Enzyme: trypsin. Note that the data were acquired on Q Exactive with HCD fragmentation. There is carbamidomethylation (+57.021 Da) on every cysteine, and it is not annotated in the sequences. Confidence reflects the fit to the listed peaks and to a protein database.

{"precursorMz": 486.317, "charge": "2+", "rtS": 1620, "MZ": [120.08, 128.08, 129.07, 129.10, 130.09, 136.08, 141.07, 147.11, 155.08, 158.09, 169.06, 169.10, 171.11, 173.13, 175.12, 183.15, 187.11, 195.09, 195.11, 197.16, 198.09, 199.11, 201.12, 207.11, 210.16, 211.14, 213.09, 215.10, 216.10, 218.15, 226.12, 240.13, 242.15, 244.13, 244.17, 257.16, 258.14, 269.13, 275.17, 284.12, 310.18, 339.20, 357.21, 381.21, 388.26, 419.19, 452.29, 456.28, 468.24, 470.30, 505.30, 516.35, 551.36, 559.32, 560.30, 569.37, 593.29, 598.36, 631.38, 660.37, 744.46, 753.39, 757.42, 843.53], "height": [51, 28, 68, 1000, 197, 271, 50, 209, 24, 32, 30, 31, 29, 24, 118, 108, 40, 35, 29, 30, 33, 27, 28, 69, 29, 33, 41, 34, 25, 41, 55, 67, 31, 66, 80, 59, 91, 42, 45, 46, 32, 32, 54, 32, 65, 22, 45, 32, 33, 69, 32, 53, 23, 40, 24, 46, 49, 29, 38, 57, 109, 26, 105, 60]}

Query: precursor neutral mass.
970.619 Da; that is (m/z − 1.00728) times 2.

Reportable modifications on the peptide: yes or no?
Negative.

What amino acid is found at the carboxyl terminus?
That is lysine (K).

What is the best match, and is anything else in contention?
  KVLDKLQK (prob. 0.99)

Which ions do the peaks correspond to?
y1-18 129.10 | y1 147.11 | y1-17 130.09 | y6 744.46 | y2-17 258.14 | int LDKL 470.30 | y3 388.26 | y7 843.53 | y2-18 257.16 | int LDK 357.21 | y4 516.35 | y2 275.17 | y5 631.38 | b2-17 211.14 | b4 456.28 | b2-18 210.16

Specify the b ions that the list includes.
b4.

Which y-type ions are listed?
y1, y2, y3, y4, y5, y6 and y7.

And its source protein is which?
Pyruvate, phosphate dikinase (TDE_0844, Q73PF5), residues 578 to 585.